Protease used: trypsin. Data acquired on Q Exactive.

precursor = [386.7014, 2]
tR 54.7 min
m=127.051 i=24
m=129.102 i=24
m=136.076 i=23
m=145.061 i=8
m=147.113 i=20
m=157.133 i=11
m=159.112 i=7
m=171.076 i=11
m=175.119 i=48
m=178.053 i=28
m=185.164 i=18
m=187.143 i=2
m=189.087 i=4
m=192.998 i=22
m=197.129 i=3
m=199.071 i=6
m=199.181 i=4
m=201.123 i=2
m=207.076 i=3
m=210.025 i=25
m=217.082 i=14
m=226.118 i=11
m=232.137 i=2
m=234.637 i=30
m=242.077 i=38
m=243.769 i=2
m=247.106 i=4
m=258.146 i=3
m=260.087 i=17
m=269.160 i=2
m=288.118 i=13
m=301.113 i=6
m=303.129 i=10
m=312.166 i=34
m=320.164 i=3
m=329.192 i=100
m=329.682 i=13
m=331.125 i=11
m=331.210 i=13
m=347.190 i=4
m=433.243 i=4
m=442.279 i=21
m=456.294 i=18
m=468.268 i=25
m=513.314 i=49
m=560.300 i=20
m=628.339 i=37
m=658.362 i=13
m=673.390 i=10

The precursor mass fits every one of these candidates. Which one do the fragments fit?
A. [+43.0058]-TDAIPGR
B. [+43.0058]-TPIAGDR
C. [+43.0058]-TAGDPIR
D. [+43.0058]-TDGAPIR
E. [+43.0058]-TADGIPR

A ([+43.0058]-TDAIPGR).

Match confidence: strong, 90%
Fragment matches: {"y3": 329.192, "y5": 513.314, "y1": 175.119, "b2-H2O": 242.077, "y6": 628.339, "y3-NH3": 312.166, "y4": 442.279, "b2": 260.087, "b3": 331.125, "a3": 303.129, "b1": 145.061, "y2": 232.137}